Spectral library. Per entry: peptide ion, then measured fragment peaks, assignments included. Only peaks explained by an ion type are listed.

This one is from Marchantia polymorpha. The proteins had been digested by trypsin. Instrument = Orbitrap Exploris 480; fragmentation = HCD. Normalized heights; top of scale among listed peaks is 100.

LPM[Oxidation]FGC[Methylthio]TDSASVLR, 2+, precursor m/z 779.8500
120.081 21 Imm-F
158.092 6 y1-NH3
175.119 37 y1
183.149 15 a2
211.143 11 b2
294.181 7 b3-CH4SO
392.164 8 internal-PM[Oxidation]F
449.184 5 internal-PM[Oxidation]FG
545.340 6 y5
632.372 28 y6
691.314 46 y13-CH4SO++
723.313 46 y13++
747.402 14 y7
747.854 10 precursor-CH4SO++
848.449 20 y8
979.423 12 y9-H2O
997.444 27 y9
1054.463 72 y10
1201.531 100 y11
1284.569 43 y12-CH4SO
1348.573 12 y12
Assignment confidence: highly likely, 90%

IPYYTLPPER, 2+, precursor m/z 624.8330
136.075 58 Imm-Y
175.119 22 y1
183.149 20 a2
187.144 6 internal-TL-CO
197.129 3 internal-TL-H2O
199.107 4 internal-PE-CO
211.144 25 b2
215.139 4 internal-TL
227.102 6 internal-PE
233.128 63 internal-PY-CO
261.123 48 internal-PY
265.118 3 internal-YT
299.138 17 internal-YY-CO
327.134 5 internal-YY
374.208 14 b3
384.188 5 y3-NH3
401.215 4 y3
424.185 18 internal-PYY
438.235 5 y7++
481.240 21 y4-NH3
498.266 97 y4
525.234 16 internal-PYYT
559.288 5 y9-H2O++
568.293 11 y9++
610.321 5 a5
611.350 30 y5
620.307 9 b5-H2O
638.316 3 b5
712.398 72 y6
857.457 5 y7-H2O
875.461 100 y7
1038.523 80 y8
1135.578 24 y9
Assignment confidence: almost certain, 99%

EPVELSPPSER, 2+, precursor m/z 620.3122
157.097 2 internal-SP-CO
158.091 4 y1-NH3
169.133 9 internal-PV-CO
175.119 31 y1
185.091 2 internal-SP
195.112 2 internal-PP
197.128 6 internal-PV
199.107 12 a2
201.123 8 internal-LS
209.092 17 b2-H2O
215.138 3 internal-EL-CO
225.122 3 internal-EL-H2O
227.102 6 b2
229.118 34 internal-VE
243.133 2 internal-EL
293.152 12 y5++
308.159 10 b3-H2O
326.170 9 b3
342.201 3 internal-VEL
437.202 30 b4-H2O
455.211 6 b4
488.245 12 y4
550.286 2 b5-H2O
555.792 2 y10++
568.271 8 y5-NH3
585.298 90 y5
637.314 2 b6-H2O
655.300 3 y6-NH3
672.329 100 y6
767.400 2 y7-H2O
785.414 51 y7
896.444 11 y8-H2O
914.455 48 y8
1013.524 20 y9
Assignment confidence: almost certain, 99%